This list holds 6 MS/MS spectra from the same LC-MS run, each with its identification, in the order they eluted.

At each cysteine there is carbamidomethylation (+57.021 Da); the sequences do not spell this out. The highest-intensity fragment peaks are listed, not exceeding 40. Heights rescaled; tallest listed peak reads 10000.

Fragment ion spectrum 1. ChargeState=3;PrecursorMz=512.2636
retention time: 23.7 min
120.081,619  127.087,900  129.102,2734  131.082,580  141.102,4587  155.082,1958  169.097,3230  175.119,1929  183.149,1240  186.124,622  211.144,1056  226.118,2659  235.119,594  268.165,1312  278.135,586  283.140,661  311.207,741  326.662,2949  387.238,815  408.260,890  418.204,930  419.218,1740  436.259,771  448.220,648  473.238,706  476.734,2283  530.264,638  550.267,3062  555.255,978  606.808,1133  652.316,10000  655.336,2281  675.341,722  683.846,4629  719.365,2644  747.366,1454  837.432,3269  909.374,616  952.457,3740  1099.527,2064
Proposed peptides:
  PAGPLFN[Deamidated]GKPHQDR, very strong
Modifications: deamidation on N7; Formula: C68H103N21O20
Peaks accounted for: 120.081 is immonium F | 127.087 is internal GP-CO | 141.102 is a2+ | 155.082 is internal GP | 169.097 is b2+ | 175.119 is y1+ | 183.149 is internal PL-CO | 186.124 is internal GK | 211.144 is internal PL | 226.118 is b3+ | 235.119 is internal PH | 268.165 is internal GPL | 278.135 is y4++ | 326.662 is y5++ | 408.260 is a5+ | 418.204 is y3+ | 419.218 is y7++ | 436.259 is b5+ | 448.220 is internal FN[Deamidated]GK | 473.238 is internal PLFN[Deamidated] | 476.734 is y8++ | 530.264 is internal PLFN[Deamidated]G | 550.267 is y9++ | 606.808 is y10++ | 652.316 is y5+ | 655.336 is y11++ | 683.846 is y12++ | 719.365 is y13++ | 837.432 is y7+ | 952.457 is y8+ | 1099.527 is y9+

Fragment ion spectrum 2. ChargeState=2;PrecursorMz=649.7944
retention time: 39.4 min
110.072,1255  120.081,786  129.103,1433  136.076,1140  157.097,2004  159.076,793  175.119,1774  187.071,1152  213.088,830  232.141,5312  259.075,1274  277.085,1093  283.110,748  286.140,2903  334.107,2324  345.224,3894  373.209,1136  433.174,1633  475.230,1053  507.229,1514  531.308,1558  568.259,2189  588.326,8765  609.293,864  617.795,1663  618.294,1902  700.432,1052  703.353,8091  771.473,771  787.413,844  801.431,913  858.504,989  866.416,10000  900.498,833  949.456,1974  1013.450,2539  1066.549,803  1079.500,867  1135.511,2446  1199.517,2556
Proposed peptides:
  VGEM[Oxidation]YDGWLGR, very strong
Modifications: oxidation on M4; Formula: C57H83N15O18S
Peaks accounted for: 129.103 is a2+ | 136.076 is immonium Y | 157.097 is b2+ | 159.076 is internal GE-CO | 175.119 is y1+ | 187.071 is internal GE | 232.141 is y2+ | 259.075 is internal EM[Oxidation]-H2O | 277.085 is internal EM[Oxidation] | 286.140 is b3+ | 334.107 is internal GEM[Oxidation] | 345.224 is y3+ | 433.174 is b4+ | 475.230 is y8-CH4SO++ | 507.229 is y8++ | 531.308 is y4+ | 588.326 is y5+ | 617.795 is parent-CH4SO++ | 618.294 is parent-CH4SO++ isotope | 703.353 is y6+ | 866.416 is y7+ | 949.456 is y8-CH4SO+ | 1013.450 is y8+ | 1135.511 is y10-CH4SO+ | 1199.517 is y10+

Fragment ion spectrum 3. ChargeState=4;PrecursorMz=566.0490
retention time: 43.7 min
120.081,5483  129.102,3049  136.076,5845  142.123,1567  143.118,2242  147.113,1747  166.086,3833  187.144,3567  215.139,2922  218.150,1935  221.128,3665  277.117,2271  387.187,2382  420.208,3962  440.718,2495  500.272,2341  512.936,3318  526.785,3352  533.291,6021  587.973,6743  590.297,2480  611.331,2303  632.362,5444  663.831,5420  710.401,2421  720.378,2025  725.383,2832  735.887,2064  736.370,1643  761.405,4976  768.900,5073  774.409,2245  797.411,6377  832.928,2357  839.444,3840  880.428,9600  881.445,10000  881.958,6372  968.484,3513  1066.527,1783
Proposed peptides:
  ITGLDPAGPLFNGKPHQDRLD, strong
Modifications: none; Formula: C100H157N29O31
Peaks accounted for: 120.081 is immonium F | 187.144 is a2+ | 215.139 is b2+ | 387.187 is internal TGLD | 440.718 is y7++ | 500.272 is b5+ | 512.936 is y13+++ | 587.973 is y16+++ | 590.297 is y10++ | 663.831 is y11++ | 720.378 is y12++ | 725.383 is b8+ | 768.900 is y13++ | 797.411 is y14++ | 832.928 is y15++ | 880.428 is y7+

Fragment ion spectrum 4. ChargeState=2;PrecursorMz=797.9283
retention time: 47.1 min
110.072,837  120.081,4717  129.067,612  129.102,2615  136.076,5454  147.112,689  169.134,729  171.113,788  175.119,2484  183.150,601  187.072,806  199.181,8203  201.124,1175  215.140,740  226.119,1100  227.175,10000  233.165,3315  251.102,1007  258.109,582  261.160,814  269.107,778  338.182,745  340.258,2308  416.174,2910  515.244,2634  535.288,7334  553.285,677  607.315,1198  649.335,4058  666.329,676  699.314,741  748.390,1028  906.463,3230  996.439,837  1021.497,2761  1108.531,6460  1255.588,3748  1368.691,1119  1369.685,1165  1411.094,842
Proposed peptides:
  LILFSDGTVNPQYK, very strong
Modifications: none; Formula: C74H115N17O22
Peaks accounted for: 120.081 is immonium F | 129.102 is y1-H2O+ | 136.076 is immonium Y | 147.112 is y1+ | 199.181 is a2+ | 201.124 is internal TV | 226.119 is internal PQ | 227.175 is b2+ | 233.165 is internal LF-CO | 261.160 is internal LF | 340.258 is b3+ | 535.288 is y4+ | 649.335 is y5+ | 748.390 is y6+ | 906.463 is y8+ | 1021.497 is y9+ | 1108.531 is y10+ | 1255.588 is y11+ | 1368.691 is y12+ | 1369.685 is y12+ isotope

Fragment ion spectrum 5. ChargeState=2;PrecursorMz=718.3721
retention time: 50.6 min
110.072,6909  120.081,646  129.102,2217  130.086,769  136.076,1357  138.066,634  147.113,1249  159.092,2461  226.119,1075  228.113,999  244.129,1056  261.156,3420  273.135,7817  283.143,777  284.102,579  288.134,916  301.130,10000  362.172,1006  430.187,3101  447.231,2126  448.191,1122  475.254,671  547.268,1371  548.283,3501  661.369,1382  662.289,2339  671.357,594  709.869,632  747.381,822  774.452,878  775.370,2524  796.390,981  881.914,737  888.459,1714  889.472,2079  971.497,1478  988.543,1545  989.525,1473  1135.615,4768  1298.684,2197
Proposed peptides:
  HYFVDIITWNK, very strong
Modifications: none; Formula: C70H98N16O17
Peaks accounted for: 110.072 is immonium H | 120.081 is immonium F | 129.102 is y1-H2O+ | 130.086 is y1-NH3+ | 136.076 is immonium Y | 147.113 is y1+ | 159.092 is immonium W | 244.129 is y2-NH3+ | 261.156 is y2+ | 273.135 is a2+ | 288.134 is internal TW | 301.130 is b2+ | 362.172 is internal FVD | 430.187 is b3-H2O+ | 447.231 is y3+ | 448.191 is b3+ | 475.254 is internal FVDI | 547.268 is b4+ | 548.283 is y4+ | 661.369 is y5+ | 662.289 is b5+ | 709.869 is parent-NH3++ | 747.381 is a6+ | 774.452 is y6+ | 775.370 is b6+ | 888.459 is b7+ | 889.472 is y7+ | 971.497 is b8-H2O+ | 988.543 is y8+ | 989.525 is b8+ | 1135.615 is y9+ | 1298.684 is y10+

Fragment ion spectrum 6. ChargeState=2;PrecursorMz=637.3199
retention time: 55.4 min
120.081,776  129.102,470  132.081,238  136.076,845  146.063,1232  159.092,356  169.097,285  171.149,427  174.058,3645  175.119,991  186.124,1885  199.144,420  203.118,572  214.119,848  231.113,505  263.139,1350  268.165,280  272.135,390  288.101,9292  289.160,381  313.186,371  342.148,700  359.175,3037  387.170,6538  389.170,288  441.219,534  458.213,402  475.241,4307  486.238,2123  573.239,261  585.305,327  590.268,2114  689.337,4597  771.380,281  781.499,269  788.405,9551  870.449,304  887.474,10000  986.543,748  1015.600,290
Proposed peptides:
  [Acetyl]-MNVVVVDWNR, very strong
Modifications: acetylation on the N-terminus; Formula: C56H88N16O16S
Peaks accounted for: 146.063 is a1+ | 159.092 is immonium W | 171.149 is internal VV-CO | 174.058 is b1+ | 175.119 is y1+ | 186.124 is internal NV-CO | 199.144 is internal VV | 214.119 is internal NV | 272.135 is y2-NH3+ | 288.101 is b2+ | 289.160 is y2+ | 313.186 is internal NVV | 359.175 is a3+ | 387.170 is b3+ | 458.213 is y3-NH3+ | 475.241 is y3+ | 486.238 is b4+ | 573.239 is y4-NH3+ | 585.305 is b5+ | 590.268 is y4+ | 689.337 is y5+ | 771.380 is y6-NH3+ | 788.405 is y6+ | 870.449 is y7-NH3+ | 887.474 is y7+ | 986.543 is y8+

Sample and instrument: The analysed material came from Homo sapiens. Fragmentation method: HCD.